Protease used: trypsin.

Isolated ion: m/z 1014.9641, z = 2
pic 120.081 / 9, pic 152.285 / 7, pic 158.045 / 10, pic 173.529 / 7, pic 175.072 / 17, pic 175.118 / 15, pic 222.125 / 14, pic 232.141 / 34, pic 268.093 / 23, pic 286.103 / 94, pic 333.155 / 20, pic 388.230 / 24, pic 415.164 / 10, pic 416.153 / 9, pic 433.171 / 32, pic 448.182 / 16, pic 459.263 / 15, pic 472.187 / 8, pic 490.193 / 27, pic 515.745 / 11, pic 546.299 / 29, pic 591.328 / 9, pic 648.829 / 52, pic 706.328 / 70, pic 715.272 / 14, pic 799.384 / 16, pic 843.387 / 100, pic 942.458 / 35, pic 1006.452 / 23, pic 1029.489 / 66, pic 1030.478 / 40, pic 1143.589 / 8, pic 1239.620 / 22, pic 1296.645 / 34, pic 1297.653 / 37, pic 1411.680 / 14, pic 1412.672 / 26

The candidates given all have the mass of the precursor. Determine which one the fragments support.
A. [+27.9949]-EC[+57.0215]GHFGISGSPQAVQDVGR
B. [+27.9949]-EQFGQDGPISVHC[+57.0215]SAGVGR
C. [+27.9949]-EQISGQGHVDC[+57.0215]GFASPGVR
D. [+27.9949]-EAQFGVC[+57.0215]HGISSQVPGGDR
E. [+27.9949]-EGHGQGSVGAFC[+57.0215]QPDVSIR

The answer is B. Matched b and y fragment ions: 3 for A, 17 for B, 3 for C, 2 for D and 2 for E.

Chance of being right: 85%
Peak assignments: 843.387 y8+ | 286.103 b2+ | 706.328 y7+ | 1029.489 y10+ | 648.829 y13++ | 1297.653 y13+ iso1 | 942.458 y9+ | 1296.645 y13+ | 232.141 y2+ | 433.171 b3+ | 546.299 y6+ | 490.193 b4+ | 388.230 y4+ | 1006.452 prec-NH3++ | 268.093 b2-H2O+ | 1239.620 y12+ | 333.155 internal QFG | 448.182 internal FGQD | 459.263 y5+ | 175.118 y1+ | 1411.680 y14+ | 715.272 b6-H2O+ | 158.045 b1+ | 415.164 b3-H2O+ | 120.081 imm. F | 472.187 b4-H2O+